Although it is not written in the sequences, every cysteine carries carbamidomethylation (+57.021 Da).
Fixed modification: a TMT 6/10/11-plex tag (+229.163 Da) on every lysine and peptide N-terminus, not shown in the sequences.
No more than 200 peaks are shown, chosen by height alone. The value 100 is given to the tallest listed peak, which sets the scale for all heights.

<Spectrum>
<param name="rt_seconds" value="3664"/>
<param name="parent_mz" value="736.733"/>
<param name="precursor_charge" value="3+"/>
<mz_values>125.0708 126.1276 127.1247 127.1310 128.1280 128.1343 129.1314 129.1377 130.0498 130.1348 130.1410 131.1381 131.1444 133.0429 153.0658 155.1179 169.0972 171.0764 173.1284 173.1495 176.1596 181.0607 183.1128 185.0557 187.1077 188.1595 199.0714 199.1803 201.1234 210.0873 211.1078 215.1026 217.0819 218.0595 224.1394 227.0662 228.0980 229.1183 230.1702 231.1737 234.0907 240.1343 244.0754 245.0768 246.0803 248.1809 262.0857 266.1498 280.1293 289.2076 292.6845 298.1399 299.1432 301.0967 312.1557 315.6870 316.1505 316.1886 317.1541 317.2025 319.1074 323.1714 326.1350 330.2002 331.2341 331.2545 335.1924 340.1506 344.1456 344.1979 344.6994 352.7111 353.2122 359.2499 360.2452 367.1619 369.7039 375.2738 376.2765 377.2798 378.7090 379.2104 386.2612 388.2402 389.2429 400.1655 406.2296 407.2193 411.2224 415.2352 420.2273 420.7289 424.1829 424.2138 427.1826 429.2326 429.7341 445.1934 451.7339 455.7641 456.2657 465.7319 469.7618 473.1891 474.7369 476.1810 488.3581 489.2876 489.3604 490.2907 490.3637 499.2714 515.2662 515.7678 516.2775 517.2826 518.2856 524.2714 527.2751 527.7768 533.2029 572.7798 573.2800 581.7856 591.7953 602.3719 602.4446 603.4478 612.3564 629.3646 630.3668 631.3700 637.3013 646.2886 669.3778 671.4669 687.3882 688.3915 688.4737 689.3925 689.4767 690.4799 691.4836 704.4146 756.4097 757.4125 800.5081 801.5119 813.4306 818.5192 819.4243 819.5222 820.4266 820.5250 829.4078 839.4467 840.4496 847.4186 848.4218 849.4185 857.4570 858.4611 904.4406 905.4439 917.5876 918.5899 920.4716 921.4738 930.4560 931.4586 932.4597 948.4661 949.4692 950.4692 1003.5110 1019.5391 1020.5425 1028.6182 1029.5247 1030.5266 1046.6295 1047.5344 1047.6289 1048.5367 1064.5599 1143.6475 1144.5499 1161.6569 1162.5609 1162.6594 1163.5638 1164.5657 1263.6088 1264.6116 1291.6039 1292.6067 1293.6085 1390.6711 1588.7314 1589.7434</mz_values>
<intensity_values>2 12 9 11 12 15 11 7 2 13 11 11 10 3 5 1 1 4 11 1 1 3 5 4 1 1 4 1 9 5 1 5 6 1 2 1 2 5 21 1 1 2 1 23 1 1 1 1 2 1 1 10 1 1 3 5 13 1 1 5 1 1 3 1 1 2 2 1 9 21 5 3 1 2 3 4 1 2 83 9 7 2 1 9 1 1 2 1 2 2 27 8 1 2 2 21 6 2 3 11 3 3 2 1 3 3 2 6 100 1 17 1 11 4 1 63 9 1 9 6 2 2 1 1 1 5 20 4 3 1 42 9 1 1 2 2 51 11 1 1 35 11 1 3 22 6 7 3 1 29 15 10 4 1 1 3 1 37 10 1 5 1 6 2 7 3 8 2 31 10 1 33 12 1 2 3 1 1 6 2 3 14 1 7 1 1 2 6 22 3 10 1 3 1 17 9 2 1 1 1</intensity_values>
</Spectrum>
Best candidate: SAELGCTVDEVESLIK
Chance of being right: 0.99
Theoretical neutral mass: 2207.1761 Da; Intensity explained: 80%; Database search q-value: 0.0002; Taxon: Rattus norvegicus; Residues the ladder does not order: none
Fragment assignments:
376.2765  y(1) +K
489.3604  y(2) +I
602.4446  y(3) +L
689.4767  y(4) +S
818.5192  y(5) +E
917.5876  y(6) +V
1046.6295  y(7) +E
1161.6569  y(8) +D
317.2025  b(1) +S
388.2402  b(2) +A
517.2826  b(3) +E
630.3668  b(4) +L
687.3882  b(5) +G
847.4186  b(6) +C
948.4661  b(7) +T
1047.5344  b(8) +V
1162.5609  b(9) +D
1291.6039  b(10) +E
1390.6711  b(11) +V
359.2499  y(1)-NH3
671.4669  y(4)-H2O
800.5081  y(5)-H2O
1028.6182  y(7)-H2O
1143.6475  y(8)-H2O
499.2714  b(3)-H2O
612.3564  b(4)-H2O
669.3778  b(5)-H2O
829.4078  b(6)-H2O
930.4560  b(7)-H2O
1029.5247  b(8)-H2O
1144.5499  b(9)-H2O
1588.7314  b(13)-H2O
289.2076  a(1)
360.2452  a(2)
489.2876  a(3)
602.3719  a(4)
819.4243  a(6)
920.4716  a(7)
1019.5391  a(8)
1263.6088  a(10)
173.1284  int. TV-CO
183.1128  int. TV-H2O
187.1077  int. VD-CO
199.0714  int. ES-H2O
201.1234  int. TV
211.1078  int. EV-H2O
215.1026  int. VD
217.0819  int. ES
218.0595  int. GC
227.0662  int. DE-H2O
229.1183  int. EV
234.0907  int. CT-CO
244.0754  int. CT-H2O
245.0768  int. DE
262.0857  int. CT
298.1399  int. TVD-H2O
301.0967  int. GCT-H2O
316.1505  int. TVD
319.1074  int. GCT
326.1350  int. VDE-H2O
344.1456  int. VDE
429.2326  int. VESL
445.1934  int. TVDE
473.1891  int. DEVE
476.1810  int. CTVD
133.0429  immonium C(cam)
230.1702  whole tag
126.1276  reporter ion
127.1247  reporter ion
127.1310  reporter ion
128.1280  reporter ion
128.1343  reporter ion
129.1314  reporter ion
129.1377  reporter ion
130.1348  reporter ion
130.1410  reporter ion
131.1381  reporter ion
131.1444  reporter ion
231.1737  whole tag isotope
246.0803  int. DE isotope
299.1432  int. TVD-H2O isotope
317.1541  int. TVD isotope
377.2798  y(1) isotope
389.2429  b(2) isotope
490.2907  a(3) isotope
490.3637  y(2) isotope
518.2856  b(3) isotope
603.4478  y(3) isotope
631.3700  b(4) isotope
688.3915  b(5) isotope
689.3925  b(5) 2nd isotope
690.4799  y(4) isotope
691.4836  y(4) 2nd isotope
801.5119  y(5)-H2O isotope
819.5222  y(5) isotope
820.4266  a(6) isotope
820.5250  y(5) 2nd isotope
848.4218  b(6) isotope
849.4185  b(6) 2nd isotope
918.5899  y(6) isotope
921.4738  a(7) isotope
931.4586  b(7)-H2O isotope
932.4597  b(7)-H2O 2nd isotope
949.4692  b(7) isotope
950.4692  b(7) 2nd isotope
1020.5425  a(8) isotope
1030.5266  b(8)-H2O isotope
1047.6289  y(7) isotope
1048.5367  b(8) isotope
1162.6594  y(8) isotope
1163.5638  b(9) isotope
1164.5657  b(9) 2nd isotope
1264.6116  a(10) isotope
1292.6067  b(10) isotope
1293.6085  b(10) 2nd isotope
1589.7434  b(13)-H2O isotope

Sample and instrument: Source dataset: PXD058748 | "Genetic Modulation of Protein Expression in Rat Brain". The sample analysed here came from Rattus norvegicus. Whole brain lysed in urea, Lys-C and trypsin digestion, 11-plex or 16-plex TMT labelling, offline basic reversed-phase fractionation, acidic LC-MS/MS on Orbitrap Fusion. Sample details: material: whole brain. Cleavage enzyme: trypsin. For these measurements the instrument was Orbitrap Fusion and fragmentation was done by HCD.